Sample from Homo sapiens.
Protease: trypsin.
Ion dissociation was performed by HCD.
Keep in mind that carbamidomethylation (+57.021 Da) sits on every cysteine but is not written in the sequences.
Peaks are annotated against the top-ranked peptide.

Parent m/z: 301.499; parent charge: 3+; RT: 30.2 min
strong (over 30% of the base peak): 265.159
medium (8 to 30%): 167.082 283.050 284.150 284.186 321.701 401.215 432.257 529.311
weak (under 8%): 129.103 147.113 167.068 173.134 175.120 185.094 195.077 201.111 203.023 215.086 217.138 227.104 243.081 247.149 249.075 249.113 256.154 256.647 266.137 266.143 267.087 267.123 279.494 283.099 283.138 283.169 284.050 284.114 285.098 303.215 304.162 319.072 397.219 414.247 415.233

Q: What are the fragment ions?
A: {"147.113": "y1", "303.215": "y2", "432.257": "y3", "529.311": "y4", "265.159": "y4 2+", "321.701": "y5 2+", "129.103": "y1-H2O", "414.247": "y3-H2O", "415.233": "y3-NH3", "256.154": "y4-H2O 2+", "256.647": "y4-NH3 2+", "243.081": "b2-H2O", "227.104": "internal PE"}

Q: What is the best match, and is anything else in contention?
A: EMIPERK
Confidence: 0.99